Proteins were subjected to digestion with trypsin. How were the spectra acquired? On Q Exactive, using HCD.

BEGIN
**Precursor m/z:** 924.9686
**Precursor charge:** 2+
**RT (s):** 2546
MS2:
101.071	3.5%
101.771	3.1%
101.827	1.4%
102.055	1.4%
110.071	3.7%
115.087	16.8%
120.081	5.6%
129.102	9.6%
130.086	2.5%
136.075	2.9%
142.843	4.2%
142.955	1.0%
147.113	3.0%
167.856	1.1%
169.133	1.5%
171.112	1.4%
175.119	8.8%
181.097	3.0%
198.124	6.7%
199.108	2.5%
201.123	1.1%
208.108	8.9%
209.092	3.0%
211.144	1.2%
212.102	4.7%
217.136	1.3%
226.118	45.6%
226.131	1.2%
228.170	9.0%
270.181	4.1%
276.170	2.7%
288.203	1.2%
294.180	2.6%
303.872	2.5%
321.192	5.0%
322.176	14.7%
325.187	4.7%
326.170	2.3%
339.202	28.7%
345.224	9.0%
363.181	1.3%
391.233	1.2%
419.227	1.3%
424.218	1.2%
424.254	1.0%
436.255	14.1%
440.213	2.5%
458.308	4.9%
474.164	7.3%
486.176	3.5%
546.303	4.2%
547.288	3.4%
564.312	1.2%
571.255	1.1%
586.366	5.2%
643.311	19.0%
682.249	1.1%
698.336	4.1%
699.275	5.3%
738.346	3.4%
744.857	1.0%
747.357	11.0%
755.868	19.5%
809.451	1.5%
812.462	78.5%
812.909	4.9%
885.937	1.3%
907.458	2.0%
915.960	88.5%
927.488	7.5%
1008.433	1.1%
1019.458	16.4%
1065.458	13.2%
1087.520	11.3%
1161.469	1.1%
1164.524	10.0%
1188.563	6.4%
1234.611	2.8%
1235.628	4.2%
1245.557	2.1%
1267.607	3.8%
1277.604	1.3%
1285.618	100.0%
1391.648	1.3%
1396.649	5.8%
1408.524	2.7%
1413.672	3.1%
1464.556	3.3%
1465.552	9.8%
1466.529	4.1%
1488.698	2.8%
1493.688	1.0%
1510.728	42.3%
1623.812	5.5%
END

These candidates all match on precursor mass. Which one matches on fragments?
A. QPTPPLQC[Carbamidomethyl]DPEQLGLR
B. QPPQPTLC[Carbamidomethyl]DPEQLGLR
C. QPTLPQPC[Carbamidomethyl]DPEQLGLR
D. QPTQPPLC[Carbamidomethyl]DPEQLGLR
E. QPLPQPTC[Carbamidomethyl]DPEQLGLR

E. Match counts for b and y ions: 12 for A, 11 for B, 11 for C, 11 for D and 19 for E.

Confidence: very high
Matched peaks:
y1+	175.119
y2+	288.203
y3+	345.224
y4+	458.308
y5+	586.366
y7+	812.462
y8+	927.488
y9+	1087.520
y10+	1188.563
y11+	1285.618
y11++	643.311
y12+	1413.672
y13+	1510.728
y13++	755.868
y14+	1623.812
b2+	226.118
b3+	339.202
b4+	436.255
b5+	564.312
y11-H2O+	1267.607
y12-NH3+	1396.649
y12-H2O++	698.336
y13-NH3++	747.357
b2-H2O+	208.108
b2-NH3+	209.092
b3-H2O+	321.192
b3-NH3+	322.176
b4-NH3+	419.227
b5-H2O+	546.303
b5-NH3+	547.288
b9-H2O+	1019.458
b11-H2O+	1245.557
a1+	101.071
a2+	198.124
p-H2O++	915.960
internal LG	171.112
internal PT-H2O	181.097
internal PT	199.108
internal PL	211.144
internal PQPT	424.218
internal PTC[Carbamidomethyl]D	474.164
internal PQPTC[Carbamidomethyl]D	699.275
imm(E)	102.055